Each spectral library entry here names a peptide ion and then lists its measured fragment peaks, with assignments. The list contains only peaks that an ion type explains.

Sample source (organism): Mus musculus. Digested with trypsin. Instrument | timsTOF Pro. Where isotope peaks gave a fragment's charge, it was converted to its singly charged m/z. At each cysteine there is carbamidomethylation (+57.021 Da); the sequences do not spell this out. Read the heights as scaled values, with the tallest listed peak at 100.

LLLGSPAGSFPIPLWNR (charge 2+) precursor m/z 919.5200
[289.160]=4.5 [y2] [313.147]=4.9 [int(GSPA)] [371.227]=8.8 [int(LLGS)]
[456.314]=9.1 [a5] [460.218]=7.6 [int(PAGSF)] [466.298]=6.5 [b5-H2O]
[475.238]=8.5 [y3] [484.311]=10.2 [b5] [588.326]=6.5 [y4]
[652.401]=6.8 [b7] [685.375]=93.8 [y5] [709.423]=3.5 [b8]
[712.377]=3.8 [y13-H2O++] [721.383]=11.9 [y13++] [749.891]=4.2 [y14++]
[796.447]=4.7 [b9] [798.462]=8.3 [y6] [895.513]=91.6 [y7]
[925.516]=4.3 [b10-H2O] [943.527]=9.3 [b10] [1042.578]=26.0 [y8]
[1129.615]=12.1 [y9] [1153.657]=7.1 [b12] [1186.635]=22.3 [y10]
[1257.673]=3.9 [y11] [1354.723]=100.0 [y12] [1480.756]=8.3 [y14-H2O]
[1498.775]=6.2 [y14] [1838.031]=11.0 [p]
Confidence in the match: 0.99

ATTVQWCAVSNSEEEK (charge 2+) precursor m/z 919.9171
[256.127]=15.7 [b3-H2O] [355.196]=20.4 [b4-H2O] [373.206]=18.4 [b4]
[405.195]=6.1 [y3] [483.256]=11.9 [b5-H2O] [501.265]=29.6 [b5]
[534.235]=9.9 [y4] [621.273]=22.0 [y5] [659.350]=8.1 [a6]
[669.340]=6.3 [b6-H2O] [687.348]=36.9 [b6] [735.312]=36.8 [y6]
[822.348]=100.0 [y7] [829.362]=9.6 [b7-H2O] [992.454]=72.8 [y9]
[1152.483]=88.4 [y10] [1338.567]=70.1 [y11] [1448.610]=22.8 [y12-H2O]
[1466.622]=50.2 [y12]
Confidence in the match: 0.99